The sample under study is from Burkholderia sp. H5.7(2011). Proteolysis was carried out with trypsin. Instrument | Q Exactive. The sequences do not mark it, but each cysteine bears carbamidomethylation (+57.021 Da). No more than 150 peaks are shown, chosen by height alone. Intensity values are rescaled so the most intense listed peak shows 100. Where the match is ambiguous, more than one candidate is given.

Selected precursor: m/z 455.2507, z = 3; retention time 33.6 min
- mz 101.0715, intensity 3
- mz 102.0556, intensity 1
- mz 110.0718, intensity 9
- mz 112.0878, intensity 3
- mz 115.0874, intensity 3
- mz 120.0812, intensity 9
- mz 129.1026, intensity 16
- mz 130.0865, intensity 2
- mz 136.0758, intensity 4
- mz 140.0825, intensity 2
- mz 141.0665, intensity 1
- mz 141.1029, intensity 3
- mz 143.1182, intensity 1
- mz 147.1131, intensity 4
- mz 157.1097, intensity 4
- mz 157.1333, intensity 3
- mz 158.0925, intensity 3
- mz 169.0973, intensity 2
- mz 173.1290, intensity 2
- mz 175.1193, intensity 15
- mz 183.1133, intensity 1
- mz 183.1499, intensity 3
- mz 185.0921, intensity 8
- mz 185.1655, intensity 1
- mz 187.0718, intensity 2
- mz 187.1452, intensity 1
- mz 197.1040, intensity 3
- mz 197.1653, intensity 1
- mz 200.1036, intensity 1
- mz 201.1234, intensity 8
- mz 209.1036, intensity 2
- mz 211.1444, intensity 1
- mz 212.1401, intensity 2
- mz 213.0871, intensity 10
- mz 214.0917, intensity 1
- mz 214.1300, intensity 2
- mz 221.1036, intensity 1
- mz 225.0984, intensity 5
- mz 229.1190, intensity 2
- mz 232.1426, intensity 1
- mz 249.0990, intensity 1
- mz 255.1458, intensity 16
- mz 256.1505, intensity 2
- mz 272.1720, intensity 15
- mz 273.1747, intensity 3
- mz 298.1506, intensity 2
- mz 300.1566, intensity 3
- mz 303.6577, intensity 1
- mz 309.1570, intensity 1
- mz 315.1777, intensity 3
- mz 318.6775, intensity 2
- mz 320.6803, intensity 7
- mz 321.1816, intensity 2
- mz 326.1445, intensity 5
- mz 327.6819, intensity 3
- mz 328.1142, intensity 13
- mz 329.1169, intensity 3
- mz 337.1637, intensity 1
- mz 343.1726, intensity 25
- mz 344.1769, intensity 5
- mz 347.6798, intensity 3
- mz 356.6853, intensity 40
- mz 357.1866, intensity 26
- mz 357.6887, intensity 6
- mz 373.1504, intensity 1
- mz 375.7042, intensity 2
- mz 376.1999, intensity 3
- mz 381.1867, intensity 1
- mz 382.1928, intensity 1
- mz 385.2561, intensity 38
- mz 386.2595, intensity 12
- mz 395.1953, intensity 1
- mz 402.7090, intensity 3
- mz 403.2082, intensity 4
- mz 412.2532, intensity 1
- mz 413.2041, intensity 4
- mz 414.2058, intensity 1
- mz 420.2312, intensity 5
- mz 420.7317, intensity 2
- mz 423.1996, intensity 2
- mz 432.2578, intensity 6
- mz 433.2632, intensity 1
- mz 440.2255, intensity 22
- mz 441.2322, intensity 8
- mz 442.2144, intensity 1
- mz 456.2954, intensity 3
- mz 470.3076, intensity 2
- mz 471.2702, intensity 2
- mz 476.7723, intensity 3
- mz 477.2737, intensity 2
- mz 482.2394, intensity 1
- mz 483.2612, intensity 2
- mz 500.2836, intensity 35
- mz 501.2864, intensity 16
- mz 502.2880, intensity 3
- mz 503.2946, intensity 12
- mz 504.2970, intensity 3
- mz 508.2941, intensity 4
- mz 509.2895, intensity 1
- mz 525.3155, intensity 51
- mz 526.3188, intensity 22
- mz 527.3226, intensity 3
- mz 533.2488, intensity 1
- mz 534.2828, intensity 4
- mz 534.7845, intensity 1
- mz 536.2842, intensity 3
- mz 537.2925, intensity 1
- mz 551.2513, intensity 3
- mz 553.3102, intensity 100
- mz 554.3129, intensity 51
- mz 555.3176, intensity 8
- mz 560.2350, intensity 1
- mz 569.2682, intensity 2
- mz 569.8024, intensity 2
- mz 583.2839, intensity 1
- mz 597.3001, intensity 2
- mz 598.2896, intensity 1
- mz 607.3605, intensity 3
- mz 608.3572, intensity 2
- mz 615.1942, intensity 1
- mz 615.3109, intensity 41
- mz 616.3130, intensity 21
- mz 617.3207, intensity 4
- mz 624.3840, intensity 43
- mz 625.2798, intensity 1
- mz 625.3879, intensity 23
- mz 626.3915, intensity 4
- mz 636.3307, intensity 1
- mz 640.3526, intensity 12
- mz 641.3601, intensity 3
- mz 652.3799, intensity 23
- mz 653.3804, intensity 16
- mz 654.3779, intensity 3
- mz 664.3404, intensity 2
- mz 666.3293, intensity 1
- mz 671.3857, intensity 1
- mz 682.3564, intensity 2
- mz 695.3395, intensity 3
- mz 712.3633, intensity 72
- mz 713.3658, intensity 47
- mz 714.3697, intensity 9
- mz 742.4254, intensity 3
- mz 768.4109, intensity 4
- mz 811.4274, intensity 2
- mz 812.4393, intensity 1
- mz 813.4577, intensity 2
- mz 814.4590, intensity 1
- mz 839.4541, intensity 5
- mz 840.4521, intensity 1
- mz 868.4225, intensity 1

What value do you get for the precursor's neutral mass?
With 1.00728 as the proton mass, (m/z − 1.00728) × 3 = 1362.730 Da.

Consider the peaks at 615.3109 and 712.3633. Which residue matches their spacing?
The observed gap, 97.0524, agrees with the residue mass of proline (P), 97.0528.

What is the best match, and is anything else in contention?
* RGEPLVPDDLPR: 99%

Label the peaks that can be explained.
y1 +R 175.1193 | y2 +P 272.1720 | y3 +L 385.2561 | y4 +D 500.2836 | y5 +D 615.3109 | y6 +P 712.3633 | y6++ 356.6853 | y7 +V 811.4274 | b2 +RG 214.1300 | b3 +E 343.1726 | b4 +P 440.2255 | b5 +L 553.3102 | b6 +V 652.3799 | y1-H2O 157.1097 | y1-NH3 158.0925 | y2-NH3 255.1458 | y4-NH3 483.2612 | y5-H2O 597.3001 | y5-NH3 598.2896 | y6-NH3 695.3395 | y6-H2O++ 347.6798 | b2-NH3 197.1040 | b3-NH3 326.1445 | b4-NH3 423.1996 | b5-NH3 536.2842 | a3 315.1777 | a5 525.3155 | a6 624.3840 | PL-CO internal 183.1499 | PD-CO internal 185.0921 | GE internal 187.0718 | DL-CO internal 201.1234 | PL internal 211.1444 | PD internal 213.0871 | DL internal 229.1190 | PDD internal 328.1142 | imm(E) 102.0556 | imm(R-NH3) 112.0878 | PD internal 13C 214.0917 | y2-NH3 13C 256.1505 | y2 13C 273.1747 | PDD internal 13C 329.1169 | b3 13C 344.1769 | y6++ 13C 357.1866 | y6++ 13C2 357.6887 | y3 13C 386.2595 | b4 13C 441.2322 | y4 13C 501.2864 | y4 13C2 502.2880 | a5 13C 526.3188 | a5 13C2 527.3226 | b5-NH3 13C 537.2925 | b5 13C 554.3129 | b5 13C2 555.3176 | y5 13C 616.3130 | y5 13C2 617.3207 | a6 13C 625.3879 | a6 13C2 626.3915 | b6 13C 653.3804 | b6 13C2 654.3779 | y6 13C 713.3658 | y6 13C2 714.3697

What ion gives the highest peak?
m/z 553.3102 corresponds to b5, i.e. the first 5 residues (RGEPL), charge 1+.

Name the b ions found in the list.
b2, b3, b4, b5 and b6.